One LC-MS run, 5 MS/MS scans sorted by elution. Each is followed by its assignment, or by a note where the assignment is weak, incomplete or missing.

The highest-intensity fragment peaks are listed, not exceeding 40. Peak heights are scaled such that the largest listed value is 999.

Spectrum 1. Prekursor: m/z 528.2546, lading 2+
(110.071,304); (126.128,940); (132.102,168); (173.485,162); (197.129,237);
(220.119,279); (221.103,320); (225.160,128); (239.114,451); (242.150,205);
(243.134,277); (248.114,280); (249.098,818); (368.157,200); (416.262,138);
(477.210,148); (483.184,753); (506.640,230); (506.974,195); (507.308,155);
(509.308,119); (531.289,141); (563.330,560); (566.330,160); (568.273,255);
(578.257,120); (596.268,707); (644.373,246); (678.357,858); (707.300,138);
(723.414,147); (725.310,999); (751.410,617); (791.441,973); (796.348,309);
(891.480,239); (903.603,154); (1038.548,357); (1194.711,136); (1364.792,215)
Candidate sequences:
1) THEDIEAQI (fairly high)
2) EHTDLEAQI (very low)
Calculated mass: 1054.4931 Da
Neutral mass: 1054.495 Da
Peaks accounted for (first sequence):
mz,ion
110.071,immonium H
132.102,y1
221.103,b2-H2O
239.114,b2
242.150,y2-H2O
243.134,y2-NH3
368.157,b3
483.184,b4
568.273,a5
578.257,b5-H2O
596.268,b5
707.300,b6-H2O
725.310,b6
796.348,b7

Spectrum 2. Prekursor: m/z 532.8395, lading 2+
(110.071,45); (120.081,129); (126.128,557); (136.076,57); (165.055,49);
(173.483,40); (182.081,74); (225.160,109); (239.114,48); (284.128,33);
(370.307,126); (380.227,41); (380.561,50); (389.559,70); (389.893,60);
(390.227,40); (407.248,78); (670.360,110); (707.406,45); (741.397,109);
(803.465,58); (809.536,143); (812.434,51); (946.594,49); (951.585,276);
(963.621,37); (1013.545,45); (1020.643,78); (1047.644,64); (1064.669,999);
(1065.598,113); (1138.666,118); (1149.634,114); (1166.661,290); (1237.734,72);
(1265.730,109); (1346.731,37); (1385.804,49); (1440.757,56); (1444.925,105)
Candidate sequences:
1) THGRVRLLL (fairly high)
Calculated mass: 1063.6614 Da
Neutral mass: 1063.664 Da
Peaks accounted for:
mz,ion
110.071,immonium H
239.114,b2
707.406,b6
803.465,b7-NH3
809.536,y7-NH3
946.594,y8-NH3
963.621,y8
1064.669,parent

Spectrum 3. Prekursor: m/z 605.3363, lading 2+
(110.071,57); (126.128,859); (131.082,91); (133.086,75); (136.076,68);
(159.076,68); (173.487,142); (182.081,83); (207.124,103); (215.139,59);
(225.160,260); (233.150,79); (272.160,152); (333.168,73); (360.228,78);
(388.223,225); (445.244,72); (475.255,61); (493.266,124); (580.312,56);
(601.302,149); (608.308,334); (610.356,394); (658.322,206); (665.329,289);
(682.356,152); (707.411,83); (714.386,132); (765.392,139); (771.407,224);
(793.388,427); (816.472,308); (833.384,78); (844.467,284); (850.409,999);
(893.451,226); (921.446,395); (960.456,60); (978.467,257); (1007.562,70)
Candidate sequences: no peptide assigned
Neutral mass: 1208.658 Da

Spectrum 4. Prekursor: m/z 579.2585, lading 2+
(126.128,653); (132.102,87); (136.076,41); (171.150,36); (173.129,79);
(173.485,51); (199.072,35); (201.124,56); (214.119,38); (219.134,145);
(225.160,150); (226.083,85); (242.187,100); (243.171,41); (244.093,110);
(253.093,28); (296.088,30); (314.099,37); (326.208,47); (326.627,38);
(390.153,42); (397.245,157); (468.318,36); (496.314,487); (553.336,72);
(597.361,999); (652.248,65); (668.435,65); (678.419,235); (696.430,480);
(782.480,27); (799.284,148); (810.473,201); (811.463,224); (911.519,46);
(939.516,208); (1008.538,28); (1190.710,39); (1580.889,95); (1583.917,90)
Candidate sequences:
1) DHHFDM[Oxidation]INI (fairly high)
Calculated mass: 1156.4971 Da
Neutral mass: 1156.502 Da
Peaks accounted for:
mz,ion
132.102,y1
253.093,b2
326.627,b5²⁺
390.153,b3
652.248,b5
799.284,b6

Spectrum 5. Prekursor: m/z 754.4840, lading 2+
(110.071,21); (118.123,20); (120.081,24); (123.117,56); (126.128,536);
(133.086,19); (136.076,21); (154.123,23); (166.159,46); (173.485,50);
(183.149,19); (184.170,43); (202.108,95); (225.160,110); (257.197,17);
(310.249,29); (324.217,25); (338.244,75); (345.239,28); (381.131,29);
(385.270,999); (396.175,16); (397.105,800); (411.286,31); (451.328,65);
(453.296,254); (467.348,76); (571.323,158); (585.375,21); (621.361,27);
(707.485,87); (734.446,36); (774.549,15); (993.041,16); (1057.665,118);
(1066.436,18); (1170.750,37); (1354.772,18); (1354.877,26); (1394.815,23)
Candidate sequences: no peptide assigned
Neutral mass: 1506.953 Da

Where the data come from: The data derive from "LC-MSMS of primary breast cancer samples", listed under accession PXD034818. Source organism: Homo sapiens. The study characterized the MHC class I immunopeptidome of primary breast tumours from two subtypes, hormone-receptor positive and triple negative, to find tumour-specific and tumour-associated antigens for immunotherapy. Peptide identifications were made against personalized proteogenomic databases built from each tumour's RNA-Seq data. This deposit holds a subset of the tumours, several injected twice. Recorded for this sample: material: primary breast tumour tissue; clinical group: breast cancer; treatment: none (no chemotherapy before resection); extract: MHC class I-associated peptides. The analysis was done without digesting the sample with a protease. Data acquired on Orbitrap Fusion.